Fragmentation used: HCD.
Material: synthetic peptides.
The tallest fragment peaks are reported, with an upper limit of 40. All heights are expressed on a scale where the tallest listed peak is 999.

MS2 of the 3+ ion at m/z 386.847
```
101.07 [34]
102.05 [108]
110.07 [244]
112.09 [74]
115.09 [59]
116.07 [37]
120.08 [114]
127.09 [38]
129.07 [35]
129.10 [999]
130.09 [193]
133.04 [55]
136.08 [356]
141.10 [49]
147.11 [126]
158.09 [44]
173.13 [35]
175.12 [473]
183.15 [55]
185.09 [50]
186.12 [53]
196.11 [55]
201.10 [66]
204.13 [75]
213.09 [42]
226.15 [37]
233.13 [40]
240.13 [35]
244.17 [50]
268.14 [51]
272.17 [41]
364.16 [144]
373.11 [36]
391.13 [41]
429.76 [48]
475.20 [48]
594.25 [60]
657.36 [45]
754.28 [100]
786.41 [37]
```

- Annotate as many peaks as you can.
  y1 +K (147.11), y2 +G (204.13), y3 +C(cam) (364.16), y5 +TE (594.25), y6 +C(cam) (754.28), y1-H2O (129.10), y1-NH3 (130.09), y2-H2O (186.12), y4-H2O (475.20), Imm-E (102.05), Imm-C(cam) (133.04), Imm-Y (136.08)

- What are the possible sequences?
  {"LYKC(cam)TEC(cam)GK": "very high"}